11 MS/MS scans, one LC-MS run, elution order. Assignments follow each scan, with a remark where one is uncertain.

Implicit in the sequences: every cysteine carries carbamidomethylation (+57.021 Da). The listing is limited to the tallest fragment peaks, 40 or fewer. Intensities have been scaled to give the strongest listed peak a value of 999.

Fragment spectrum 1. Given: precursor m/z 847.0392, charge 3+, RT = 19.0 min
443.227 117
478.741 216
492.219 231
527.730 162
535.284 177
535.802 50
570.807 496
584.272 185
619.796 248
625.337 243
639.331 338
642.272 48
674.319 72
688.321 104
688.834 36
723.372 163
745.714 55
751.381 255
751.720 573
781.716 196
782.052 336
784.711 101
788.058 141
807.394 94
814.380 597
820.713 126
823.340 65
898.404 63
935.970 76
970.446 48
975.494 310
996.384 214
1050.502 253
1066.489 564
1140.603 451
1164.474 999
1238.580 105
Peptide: RHS(ph)ASNLHALAHPAPSPGSCS(ph)PK
Match probability: 0.30
Runners-up: RHSAS(ph)NLHALAHPAPSPGSCS(ph)PK (confidence 0.30); RHS(ph)ASNLHALAHPAPS(ph)PGSCSPK (confidence 0.05); RHSAS(ph)NLHALAHPAPS(ph)PGSCSPK (confidence 0.05)
Identified fragments for the first candidate:
| m/z | ion |
|---|---|
| 443.227 | b8-H3PO4++ |
| 478.741 | b9-H3PO4++ |
| 492.219 | b8++ |
| 527.730 | b9++ |
| 535.284 | b10-H3PO4++ |
| 570.807 | b11-H3PO4++ |
| 584.272 | b10++ |
| 619.796 | b11++ |
| 639.331 | b12-H3PO4++ |
| 642.272 | y12-H2O++ |
| 688.321 | b12++ |
| 723.372 | b14-H3PO4++ |
| 814.380 | precursor-H3PO4+++ |
| 898.404 | y9-H3PO4 |
| 935.970 | b19-H3PO4++ |
| 996.384 | y9 |
| 1066.489 | y11-H3PO4 |
| 1140.603 | b11-H3PO4 |
| 1164.474 | y11 |
| 1238.580 | b11 |

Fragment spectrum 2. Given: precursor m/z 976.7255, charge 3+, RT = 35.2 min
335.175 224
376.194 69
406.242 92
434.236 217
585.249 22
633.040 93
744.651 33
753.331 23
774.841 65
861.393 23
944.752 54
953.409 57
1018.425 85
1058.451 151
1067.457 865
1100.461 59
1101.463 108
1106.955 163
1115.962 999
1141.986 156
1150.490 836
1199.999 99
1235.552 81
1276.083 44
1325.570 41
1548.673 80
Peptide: S(ph)PPAVPS(ph)PPSSTDHSSHFSNFNDNSR
Match probability: 0.30
Runners-up: S(ph)PPAVPSPPS(ph)STDHSSHFSNFNDNSR (confidence 0.20); S(ph)PPAVPSPPSS(ph)TDHSSHFSNFNDNSR (confidence 0.20); S(ph)PPAVPSPPSST(ph)DHSSHFSNFNDNSR (confidence 0.10)
Identified fragments for the first candidate:
| m/z | ion |
|---|---|
| 335.175 | b4-H3PO4 |
| 376.194 | y3 |
| 434.236 | b5-H3PO4 |
| 585.249 | int(PPSSTD) |
| 774.841 | y13++ |
| 953.409 | y8 |
| 1018.425 | y18++ |
| 1058.451 | y19-NH3++ |
| 1100.461 | y9 |
| 1101.463 | y20-H3PO4++ |
| 1548.673 | y13 |

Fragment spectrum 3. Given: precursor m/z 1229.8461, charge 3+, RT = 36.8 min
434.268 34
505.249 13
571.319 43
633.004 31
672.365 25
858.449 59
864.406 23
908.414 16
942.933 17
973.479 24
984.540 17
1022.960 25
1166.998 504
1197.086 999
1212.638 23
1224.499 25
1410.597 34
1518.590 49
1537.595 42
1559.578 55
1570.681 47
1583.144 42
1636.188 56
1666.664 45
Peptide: KIALESEGRPEEQMESDNCS(ph)GGDDDWTHLSSK
Match probability: 0.30
Runners-up: KIALESEGRPEEQMES(ph)DNCSGGDDDWTHLSSK (confidence 0.25)
Identified fragments for the first candidate:
| m/z | ion |
|---|---|
| 434.268 | y4 |
| 571.319 | y5 |
| 672.365 | y6 |
| 858.449 | y7 |
| 864.406 | b15++ |
| 973.479 | y8 |
| 984.540 | b9 |

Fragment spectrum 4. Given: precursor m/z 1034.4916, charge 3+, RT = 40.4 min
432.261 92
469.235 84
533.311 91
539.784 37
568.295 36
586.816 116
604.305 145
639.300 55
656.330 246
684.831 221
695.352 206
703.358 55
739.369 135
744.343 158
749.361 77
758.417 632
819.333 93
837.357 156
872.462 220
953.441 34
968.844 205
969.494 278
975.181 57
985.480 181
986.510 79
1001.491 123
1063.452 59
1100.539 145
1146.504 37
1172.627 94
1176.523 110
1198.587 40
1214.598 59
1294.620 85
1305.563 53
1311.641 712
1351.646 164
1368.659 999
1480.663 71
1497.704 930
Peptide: S(ph)PGSNSKVPEIEVTVEGPNNNNPQTSAVR
Match probability: 0.40
Runners-up: SPGSNS(ph)KVPEIEVTVEGPNNNNPQTSAVR (confidence 0.35); SPGS(ph)NSKVPEIEVTVEGPNNNNPQTSAVR (confidence 0.25)
Identified fragments for the first candidate:
| m/z | ion |
|---|---|
| 432.261 | y4 |
| 533.311 | y5 |
| 539.784 | b11-H3PO4++ |
| 604.305 | b12-H3PO4++ |
| 656.330 | y12++ |
| 684.831 | y13++ |
| 739.369 | b8-H3PO4 |
| 744.343 | b14-H2O++ |
| 749.361 | y14++ |
| 758.417 | y7 |
| 819.333 | b8-H2O |
| 837.357 | b8 |
| 872.462 | y8 |
| 969.494 | y9-NH3 |
| 986.510 | y9 |
| 1063.452 | b10 |
| 1100.539 | y10 |
| 1176.523 | b11 |
| 1214.598 | y11 |
| 1294.620 | y12-NH3 |
| 1305.563 | b12 |
| 1311.641 | y12 |
| 1351.646 | y13-NH3 |
| 1368.659 | y13 |
| 1480.663 | y14-NH3 |
| 1497.704 | y14 |

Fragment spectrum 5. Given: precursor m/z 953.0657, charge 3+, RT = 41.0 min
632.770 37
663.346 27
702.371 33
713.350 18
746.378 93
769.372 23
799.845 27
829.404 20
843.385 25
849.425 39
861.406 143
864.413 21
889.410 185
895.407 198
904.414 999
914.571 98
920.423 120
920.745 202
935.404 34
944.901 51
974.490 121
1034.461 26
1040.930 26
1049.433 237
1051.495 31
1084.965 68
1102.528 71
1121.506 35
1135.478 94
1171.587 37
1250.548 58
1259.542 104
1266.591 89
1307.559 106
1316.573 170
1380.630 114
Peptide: KNTFTAWSDEES(ph)DYEIDDRDVNK
Match probability: 0.80
Runners-up: KNTFTAWS(ph)DEESDYEIDDRDVNK (confidence 0.10)
Identified fragments for the first candidate:
| m/z | ion |
|---|---|
| 663.346 | b6 |
| 746.378 | y6 |
| 849.425 | b7 |
| 861.406 | y7 |
| 974.490 | y8 |
| 1034.461 | b9-NH3 |
| 1266.591 | y10 |

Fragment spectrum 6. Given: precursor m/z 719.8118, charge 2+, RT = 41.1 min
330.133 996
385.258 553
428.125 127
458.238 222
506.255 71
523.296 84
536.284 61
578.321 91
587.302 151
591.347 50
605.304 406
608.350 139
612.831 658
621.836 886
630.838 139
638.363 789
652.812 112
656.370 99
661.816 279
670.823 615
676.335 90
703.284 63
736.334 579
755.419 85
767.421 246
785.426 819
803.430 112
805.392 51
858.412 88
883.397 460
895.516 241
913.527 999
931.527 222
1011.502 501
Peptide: S(ph)PYKFPSS(ph)PLR
Match probability: 0.85
Runners-up: S(ph)PYKFPS(ph)SPLR (confidence 0.05)
Identified fragments for the first candidate:
| m/z | ion |
|---|---|
| 385.258 | y3 |
| 428.125 | b3 |
| 458.238 | b4-H3PO4 |
| 506.255 | y8++ |
| 536.284 | int(PYKF) |
| 605.304 | b5-H3PO4 |
| 638.363 | y6-H3PO4 |
| 670.823 | precursor-H3PO4++ |
| 703.284 | b5 |
| 736.334 | y6 |
| 785.426 | y7-H3PO4 |
| 883.397 | y7 |
| 913.527 | y8-H3PO4 |
| 1011.502 | y8 |

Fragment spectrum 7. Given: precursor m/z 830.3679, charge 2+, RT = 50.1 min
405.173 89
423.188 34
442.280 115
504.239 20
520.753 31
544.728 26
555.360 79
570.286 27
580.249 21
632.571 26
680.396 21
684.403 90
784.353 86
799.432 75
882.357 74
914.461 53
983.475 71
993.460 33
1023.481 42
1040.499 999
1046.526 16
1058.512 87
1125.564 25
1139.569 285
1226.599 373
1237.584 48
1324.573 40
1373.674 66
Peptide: TSFSVGS(ph)DDELGPIR
Match probability: 0.99
Identified fragments:
| m/z | ion |
|---|---|
| 405.173 | b4-H2O |
| 423.188 | b4 |
| 442.280 | y4 |
| 504.239 | b5-H2O |
| 520.753 | y10-H3PO4++ |
| 555.360 | y5 |
| 570.286 | y11-H3PO4++ |
| 684.403 | y6 |
| 799.432 | y7 |
| 914.461 | y8 |
| 983.475 | y9-H3PO4 |
| 1040.499 | y10-H3PO4 |
| 1139.569 | y11-H3PO4 |
| 1226.599 | y12-H3PO4 |
| 1324.573 | y12 |
| 1373.674 | y13-H3PO4 |

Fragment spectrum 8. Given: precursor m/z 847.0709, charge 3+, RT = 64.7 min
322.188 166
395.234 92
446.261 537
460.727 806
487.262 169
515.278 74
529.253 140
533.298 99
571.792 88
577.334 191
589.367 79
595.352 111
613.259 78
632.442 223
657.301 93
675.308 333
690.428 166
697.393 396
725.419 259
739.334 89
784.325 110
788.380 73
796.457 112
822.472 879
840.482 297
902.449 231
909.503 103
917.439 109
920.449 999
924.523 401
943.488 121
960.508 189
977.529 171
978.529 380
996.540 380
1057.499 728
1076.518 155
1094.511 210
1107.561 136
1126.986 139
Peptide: TPS(ph)PLVLEGTIEQSSPPLS(ph)PTTK
Match probability: 0.55
Runners-up: T(ph)PSPLVLEGTIEQSSPPLS(ph)PTTK (confidence 0.35)
Identified fragments for the first candidate:
| m/z | ion |
|---|---|
| 446.261 | y4 |
| 460.727 | y8++ |
| 515.278 | y5-H3PO4 |
| 577.334 | b6-H3PO4 |
| 613.259 | y5 |
| 657.301 | b6-H2O |
| 675.308 | b6 |
| 725.419 | y7-H3PO4 |
| 822.472 | y8-H3PO4 |
| 909.503 | y9-H3PO4 |
| 917.439 | b8 |
| 920.449 | y8 |
| 977.529 | b10-H3PO4 |
| 996.540 | y10-H3PO4 |
| 1057.499 | b10-H2O |
| 1094.511 | y10 |

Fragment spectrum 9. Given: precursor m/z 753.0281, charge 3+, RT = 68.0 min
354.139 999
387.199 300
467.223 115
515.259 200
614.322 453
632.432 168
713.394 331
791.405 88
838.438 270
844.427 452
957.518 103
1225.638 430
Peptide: (pyro)-QQNLPTVTS(ph)PGNLMVVQPDR
Match probability: 0.75
Runners-up: (pyro)-QQNLPT(ph)VTSPGNLMVVQPDR (confidence 0.05); (pyro)-QQNLPTVT(ph)SPGNLMVVQPDR (confidence 0.05)
Identified fragments for the first candidate:
| m/z | ion |
|---|---|
| 354.139 | b3 |
| 387.199 | y3 |
| 467.223 | b4 |
| 515.259 | y4 |
| 614.322 | y5 |
| 713.394 | y6 |
| 844.427 | y7 |
| 957.518 | y8 |
| 1225.638 | y11 |

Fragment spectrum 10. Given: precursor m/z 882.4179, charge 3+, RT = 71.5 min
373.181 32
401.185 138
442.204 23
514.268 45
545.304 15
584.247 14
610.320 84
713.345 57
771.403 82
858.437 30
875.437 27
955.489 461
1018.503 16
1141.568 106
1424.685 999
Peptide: S(ph)MSLIPTSPQVPGEWPSPEELGAR
Match probability: 0.30
Runners-up: SMS(ph)LIPTSPQVPGEWPSPEELGAR (confidence 0.30); SMSLIPTS(ph)PQVPGEWPSPEELGAR (confidence 0.25)
Identified fragments for the first candidate:
| m/z | ion |
|---|---|
| 401.185 | b4-H3PO4 |
| 514.268 | b5-H3PO4 |
| 545.304 | y5 |
| 610.320 | int(PTSPQV) |
| 771.403 | y7 |
| 858.437 | y8 |
| 955.489 | y9 |
| 1141.568 | y10 |
| 1424.685 | y13 |

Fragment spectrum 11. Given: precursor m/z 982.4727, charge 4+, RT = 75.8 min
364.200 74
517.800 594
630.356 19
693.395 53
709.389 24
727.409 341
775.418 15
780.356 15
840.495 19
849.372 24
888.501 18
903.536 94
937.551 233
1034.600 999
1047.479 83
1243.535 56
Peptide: FTSSQTQS(ph)PTPPKPPS(ph)PSFELGLSSFPPLPGAAGNLK
Match probability: 0.15
Runners-up: FTSSQTQSPT(ph)PPKPPS(ph)PSFELGLSSFPPLPGAAGNLK (confidence 0.05); FTSSQTQS(ph)PTPPKPPSPSFELGLS(ph)SFPPLPGAAGNLK (confidence 0.05)
Identified fragments for the first candidate:
| m/z | ion |
|---|---|
| 517.800 | y11++ |
| 630.356 | y7 |
| 727.409 | y8 |
| 780.356 | b7 |
| 840.495 | y9 |
| 849.372 | b8-H3PO4 |
| 937.551 | y10 |
| 1034.600 | y11 |
| 1047.479 | b10-H3PO4 |

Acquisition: The biological source of the sample is Homo sapiens. This study builds and validates an enrichment method, Response Marker Enrichment Analysis, for inferring the effects of drugs on cancer cells from proteomics data. In this phosphoproteomics set, three acute myeloid leukaemia cell lines (P31/FUJ, MV4-11, HL-60) were treated with cytarabine for 2, 6 or 24 hours or left as controls, in triplicate, to build compound activity marker signatures. The sample: strain: MV4-11; material: acute myeloid leukaemia cell line cells; health: acute myeloid leukaemia; treatment: cytarabine; dose: 2 µM; time: 2 h; extract: phosphopeptide enrichment (TiO2). The peptides result from digestion with trypsin. Instrument | Q Exactive.